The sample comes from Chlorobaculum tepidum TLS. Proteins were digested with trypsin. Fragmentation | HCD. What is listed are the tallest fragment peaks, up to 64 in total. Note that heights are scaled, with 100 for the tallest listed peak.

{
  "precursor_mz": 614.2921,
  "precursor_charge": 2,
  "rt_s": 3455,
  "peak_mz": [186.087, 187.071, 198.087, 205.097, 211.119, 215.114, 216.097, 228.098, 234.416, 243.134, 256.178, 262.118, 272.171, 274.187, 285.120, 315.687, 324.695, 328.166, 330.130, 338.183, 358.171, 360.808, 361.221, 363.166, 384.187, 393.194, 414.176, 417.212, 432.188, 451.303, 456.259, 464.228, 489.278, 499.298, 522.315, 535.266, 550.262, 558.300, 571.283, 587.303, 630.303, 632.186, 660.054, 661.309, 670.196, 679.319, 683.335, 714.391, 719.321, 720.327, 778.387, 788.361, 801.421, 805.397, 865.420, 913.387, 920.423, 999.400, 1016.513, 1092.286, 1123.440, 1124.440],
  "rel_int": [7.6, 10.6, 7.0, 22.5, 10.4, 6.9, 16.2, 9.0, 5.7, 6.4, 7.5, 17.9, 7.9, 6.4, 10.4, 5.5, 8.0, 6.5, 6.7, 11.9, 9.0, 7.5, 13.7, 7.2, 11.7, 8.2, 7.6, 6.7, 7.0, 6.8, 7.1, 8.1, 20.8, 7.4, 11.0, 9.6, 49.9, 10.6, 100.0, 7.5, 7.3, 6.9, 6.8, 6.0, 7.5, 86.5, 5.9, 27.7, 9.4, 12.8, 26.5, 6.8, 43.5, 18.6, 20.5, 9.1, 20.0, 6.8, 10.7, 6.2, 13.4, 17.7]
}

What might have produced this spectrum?
* FGGTSVGSAAAM[Oxidation]R [99%]

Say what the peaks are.
393.194,y3
464.228,y4
535.266,y5
679.319,y7
778.387,y8
865.420,y9
205.097,b2
262.118,b3
363.166,b4
558.300,y6-CH4SO
661.309,y7-H2O
714.391,y8-CH4SO
801.421,y9-CH4SO
1016.513,y12-CH4SO
432.188,b5-H2O
198.087,internal-GGT-H2O
216.097,internal-GGT